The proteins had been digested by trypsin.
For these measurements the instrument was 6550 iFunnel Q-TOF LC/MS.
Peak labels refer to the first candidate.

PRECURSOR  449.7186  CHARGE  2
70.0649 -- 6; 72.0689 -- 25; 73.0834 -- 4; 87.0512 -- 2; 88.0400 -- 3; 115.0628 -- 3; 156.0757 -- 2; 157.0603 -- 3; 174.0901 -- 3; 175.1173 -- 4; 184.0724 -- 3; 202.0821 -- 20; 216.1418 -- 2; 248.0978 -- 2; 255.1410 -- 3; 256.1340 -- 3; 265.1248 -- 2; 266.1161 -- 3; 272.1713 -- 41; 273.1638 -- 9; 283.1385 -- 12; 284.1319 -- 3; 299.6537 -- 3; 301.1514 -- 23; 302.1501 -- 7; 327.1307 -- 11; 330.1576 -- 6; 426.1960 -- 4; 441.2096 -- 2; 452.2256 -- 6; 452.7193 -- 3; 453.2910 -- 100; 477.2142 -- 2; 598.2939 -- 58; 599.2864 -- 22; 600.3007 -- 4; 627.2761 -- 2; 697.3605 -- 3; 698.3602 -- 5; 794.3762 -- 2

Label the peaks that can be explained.
175.12 -> y_1; 272.17 -> y_2; 598.29 -> y_5; 299.65 -> y_5^2; 697.36 -> y_6; 202.08 -> b_2; 301.15 -> b_3; 627.28 -> b_6; 255.14 -> y_2-NH3; 184.07 -> b_2-H2O; 283.14 -> b_3-H2O; 174.09 -> a_2; 441.21 -> p-NH3^2; 327.13 -> internal PND; 426.20 -> internal VPND; 70.06 -> immonium P; 88.04 -> immonium D

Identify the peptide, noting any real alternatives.
NSVPNDPR - confident